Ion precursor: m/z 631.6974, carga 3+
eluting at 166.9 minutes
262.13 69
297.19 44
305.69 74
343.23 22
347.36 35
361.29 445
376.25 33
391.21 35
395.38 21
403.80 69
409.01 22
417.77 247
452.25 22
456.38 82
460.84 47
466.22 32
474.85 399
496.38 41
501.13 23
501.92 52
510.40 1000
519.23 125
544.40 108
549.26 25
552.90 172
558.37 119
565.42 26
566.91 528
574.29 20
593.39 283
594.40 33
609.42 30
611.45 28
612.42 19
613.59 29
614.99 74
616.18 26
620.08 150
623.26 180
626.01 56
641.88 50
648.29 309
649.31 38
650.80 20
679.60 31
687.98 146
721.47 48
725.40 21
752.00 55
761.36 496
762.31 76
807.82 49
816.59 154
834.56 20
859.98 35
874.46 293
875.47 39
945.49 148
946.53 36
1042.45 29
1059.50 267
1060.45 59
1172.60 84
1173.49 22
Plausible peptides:
- [TMT6plex]-LLHQLNALLEQESR (confidence 0.99)
Calculated mass: 1892.0683 Da
Mass error: +1.1 ppm
Taxon: Homo sapiens
Measured neutral mass: 1892.070 Da
Residues the ladder does not order: none
Ions assigned: 510.40 b7^2, 566.91 b8^2, 761.36 y6, 361.29 b4^2, 474.85 b6^2, 648.29 y5, 874.46 y7, 593.39 b3, 1059.50 y9, 417.77 b5^2, 623.26 b9^2, 816.59 b12^2 or b5-H2O, 945.49 y8, 687.98 b10^2, 519.23 y4, 1172.60 y10, 456.38 b2, 762.31 y6 iso1, 262.13 y2, 1060.45 y9 iso1, 752.00 b11^2, 721.47 b4, 297.19 b3^2, 875.47 y7 iso1, 649.31 y5 iso1, 946.53 y8 iso1, 391.21 y3, 859.98 b13^2, 594.40 b3 iso1, 565.42 a3, 1173.49 y10 iso1, 343.23 b1, 834.56 b5

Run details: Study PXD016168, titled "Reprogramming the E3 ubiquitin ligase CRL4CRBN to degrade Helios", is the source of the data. Species: Homo sapiens. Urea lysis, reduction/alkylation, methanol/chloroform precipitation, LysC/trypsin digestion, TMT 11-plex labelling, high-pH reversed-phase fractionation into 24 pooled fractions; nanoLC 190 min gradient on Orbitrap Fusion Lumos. Conditions of this sample: run type: fraction series; strain: Jurkat; material: cells; health: T-cell acute lymphoblastic leukemia cell line; time: 4 hours; tmt channels: vehicle (DMSO) x3, ALV1 1 µM, ALV2 1 µM; fraction: 1. Proteins were cut into peptides with trypsin. The mass spectrometer used was Orbitrap Fusion Lumos, with CID as the fragmentation method. Fragment m/z values are accurate only to about 0.5.